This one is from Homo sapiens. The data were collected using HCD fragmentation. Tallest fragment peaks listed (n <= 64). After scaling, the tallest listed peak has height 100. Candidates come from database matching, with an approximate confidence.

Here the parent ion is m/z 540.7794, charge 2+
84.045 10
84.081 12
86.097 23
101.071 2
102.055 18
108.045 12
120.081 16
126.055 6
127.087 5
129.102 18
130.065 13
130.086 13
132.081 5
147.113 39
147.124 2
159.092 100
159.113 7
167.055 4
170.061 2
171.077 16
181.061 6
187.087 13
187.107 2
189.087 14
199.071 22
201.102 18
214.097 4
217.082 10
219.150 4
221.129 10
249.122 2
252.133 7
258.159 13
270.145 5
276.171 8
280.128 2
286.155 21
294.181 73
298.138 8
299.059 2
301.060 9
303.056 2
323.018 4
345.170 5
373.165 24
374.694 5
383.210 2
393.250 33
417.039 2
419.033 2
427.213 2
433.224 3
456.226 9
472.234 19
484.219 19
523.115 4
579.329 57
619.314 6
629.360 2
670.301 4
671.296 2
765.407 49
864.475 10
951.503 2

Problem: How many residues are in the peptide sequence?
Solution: 8 residues.

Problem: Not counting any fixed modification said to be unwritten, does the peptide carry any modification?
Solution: No, none to report.

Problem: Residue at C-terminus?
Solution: Lysine, K.

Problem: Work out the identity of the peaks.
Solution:
| m/z | ion |
|---|---|
| 147.113 | y1 +K |
| 294.181 | y2 +F |
| 393.250 | y3 +V |
| 579.329 | y4 +W |
| 765.407 | y5 +W |
| 383.210 | y5(2+) |
| 864.475 | y6 +V |
| 951.503 | y7 +S |
| 217.082 | b2 +ES |
| 129.102 | y1-H2O |
| 130.086 | y1-NH3 |
| 276.171 | y2-H2O |
| 374.694 | y5-NH3(2+) |
| 199.071 | b2-H2O |
| 298.138 | b3-H2O |
| 484.219 | b4-H2O |
| 670.301 | b5-H2O |
| 102.055 | a1 |
| 189.087 | a2 |
| 159.113 | int(SV-CO) |
| 187.107 | int(SV) |
| 258.159 | int(VW-CO) |
| 286.155 | int(VW) |
| 345.170 | int(WW-CO) |
| 373.165 | int(WW) |
| 433.224 | int(WVF) |
| 472.234 | int(VWW) |
| 84.045 | immonium E-H2O |
| 84.081 | immonium K-NH3 |
| 120.081 | immonium F |
| 159.092 | immonium W |

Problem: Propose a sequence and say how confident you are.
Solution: ESVWWVFK
Probability correct: 99%

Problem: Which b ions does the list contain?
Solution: b2.